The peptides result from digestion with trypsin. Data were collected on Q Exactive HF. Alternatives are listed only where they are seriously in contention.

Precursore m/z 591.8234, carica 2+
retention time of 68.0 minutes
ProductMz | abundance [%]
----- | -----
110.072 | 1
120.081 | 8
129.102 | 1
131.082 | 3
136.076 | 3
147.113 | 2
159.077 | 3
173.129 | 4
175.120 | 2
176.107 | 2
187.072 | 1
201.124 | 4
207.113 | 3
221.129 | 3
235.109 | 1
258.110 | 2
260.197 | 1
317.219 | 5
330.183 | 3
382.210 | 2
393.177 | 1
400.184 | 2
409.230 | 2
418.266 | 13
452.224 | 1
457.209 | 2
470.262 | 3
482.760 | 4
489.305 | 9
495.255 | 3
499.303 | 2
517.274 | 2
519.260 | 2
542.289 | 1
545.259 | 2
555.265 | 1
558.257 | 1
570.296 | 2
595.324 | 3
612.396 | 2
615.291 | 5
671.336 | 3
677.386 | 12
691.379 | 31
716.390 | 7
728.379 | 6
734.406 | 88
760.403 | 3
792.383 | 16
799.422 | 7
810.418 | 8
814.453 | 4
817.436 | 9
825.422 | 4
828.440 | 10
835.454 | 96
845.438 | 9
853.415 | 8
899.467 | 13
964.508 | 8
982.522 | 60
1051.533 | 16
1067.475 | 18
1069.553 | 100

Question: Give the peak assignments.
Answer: {"y1": 147.113, "y2": 260.197, "y3": 317.219, "y4": 418.266, "y5": 489.305, "y7": 677.386, "y8": 734.406, "y9": 835.454, "y10": 982.522, "y11": 1069.553, "b2": 201.124, "y1-H2O": 129.102, "y8-H2O": 716.390, "y9-H2O": 817.436, "y10-H2O": 964.508, "y10-H2O++": 482.760, "b3-H2O": 330.183, "a2": 173.129, "internal-TG-CO": 131.082, "internal-TG": 159.077, "internal-SF-CO": 207.113, "internal-SF": 235.109, "internal-SFTG": 393.177, "F immonium": 120.081}

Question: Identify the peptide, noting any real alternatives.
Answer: ISFTGSTATGLK (99%)

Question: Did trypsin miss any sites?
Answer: Zero missed sites.

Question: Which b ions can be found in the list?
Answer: b2.

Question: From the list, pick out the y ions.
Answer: y1, y2, y3, y4, y5, y7, y8, y9, y10 and y11.

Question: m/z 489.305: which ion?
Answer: m/z 489.305 is y5: the last 5 residues (ATGLK), charge 1+.